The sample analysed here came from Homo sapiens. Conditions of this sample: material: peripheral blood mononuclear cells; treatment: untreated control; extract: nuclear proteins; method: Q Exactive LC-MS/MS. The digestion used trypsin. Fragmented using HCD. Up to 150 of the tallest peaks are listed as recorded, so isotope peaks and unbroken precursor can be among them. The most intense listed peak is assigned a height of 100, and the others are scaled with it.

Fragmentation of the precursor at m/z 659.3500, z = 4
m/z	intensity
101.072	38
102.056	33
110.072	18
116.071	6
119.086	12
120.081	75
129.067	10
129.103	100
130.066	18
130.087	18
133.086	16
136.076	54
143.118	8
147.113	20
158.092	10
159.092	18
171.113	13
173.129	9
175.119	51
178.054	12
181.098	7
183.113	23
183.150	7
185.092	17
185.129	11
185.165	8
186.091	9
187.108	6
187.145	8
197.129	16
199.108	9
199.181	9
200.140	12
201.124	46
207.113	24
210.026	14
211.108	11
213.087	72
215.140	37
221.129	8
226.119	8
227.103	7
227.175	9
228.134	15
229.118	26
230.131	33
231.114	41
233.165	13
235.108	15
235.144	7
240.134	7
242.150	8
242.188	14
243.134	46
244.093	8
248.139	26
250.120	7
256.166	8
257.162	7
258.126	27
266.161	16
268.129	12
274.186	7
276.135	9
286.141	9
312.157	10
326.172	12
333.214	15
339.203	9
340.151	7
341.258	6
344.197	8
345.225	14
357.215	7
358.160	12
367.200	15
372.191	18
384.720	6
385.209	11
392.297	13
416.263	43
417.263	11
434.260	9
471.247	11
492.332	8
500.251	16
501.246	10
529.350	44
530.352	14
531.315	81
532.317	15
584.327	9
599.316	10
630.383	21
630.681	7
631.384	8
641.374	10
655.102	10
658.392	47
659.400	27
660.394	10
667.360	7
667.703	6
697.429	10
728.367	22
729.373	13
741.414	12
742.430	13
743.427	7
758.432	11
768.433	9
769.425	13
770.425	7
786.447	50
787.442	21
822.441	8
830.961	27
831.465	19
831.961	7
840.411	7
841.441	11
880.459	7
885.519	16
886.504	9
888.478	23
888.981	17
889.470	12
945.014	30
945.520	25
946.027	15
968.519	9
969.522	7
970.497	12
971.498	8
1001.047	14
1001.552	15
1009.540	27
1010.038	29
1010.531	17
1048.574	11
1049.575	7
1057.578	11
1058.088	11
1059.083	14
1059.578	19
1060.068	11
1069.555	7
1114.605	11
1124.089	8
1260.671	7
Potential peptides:
- QFLEVELDQAREKYVQELAAVR | 0.99
Modifications: none | Formula: C117H188N32O37 | Calculated monoisotopic mass: 2633.3813 Da | Precursor error: -4.0 ppm | Source protein: Nuclear mitotic apparatus protein 1 (NUMA1, Q14980) | Location: 1463-1484 | Order not shown by the fragments: Q1-F2, L3-E4, Q9-K13, Q16-E17
Fragment annotation: 101.072 [a1], 102.056 [imm(E)], 120.081 [imm(F)], 136.076 [imm(Y)], 158.092 [y1-NH3], 175.119 [y1], 242.150 [int(AAV)], 248.139 [a2], 256.166 [int(LAA)], 257.162 [y2-NH3], 258.126 [b2-H2O], 274.186 [y2], 276.135 [b2], 340.151 [int(EVE-H2O)], 345.225 [y3], 358.160 [int(EVE)], 372.191 [b3-NH3], 384.720 [y7-H2O++], 385.209 [int(ELAA)], 416.263 [y4], 417.263 [y4 iso1], 434.260 [y8-H2O++], 471.247 [int(LEVE)], 500.251 [b4-H2O], 529.350 [y5], 530.352 [y5 iso1], 599.316 [b5-H2O], 655.102 [precursor-NH3++++], 728.367 [b6-H2O], 729.373 [b6-H2O iso1], 768.433 [y7-H2O], 769.425 [y7-NH3], 770.425 [y7-NH3 iso1], 786.447 [y7], 822.441 [y14-NH3++], 830.961 [y14++], 831.465 [y14++ iso1], 831.961 [y14++ iso2], 841.441 [b7-H2O], 885.519 [y8], 888.478 [y15++], 888.981 [y15++ iso1], 945.014 [y16++], 945.520 [y16++ iso1], 946.027 [y16++ iso2], 1009.540 [y17++], 1010.038 [y17++ iso1], 1010.531 [y17++ iso2], 1048.574 [y9], 1049.575 [y9 iso1], 1059.083 [y18++], 1059.578 [y18++ iso1]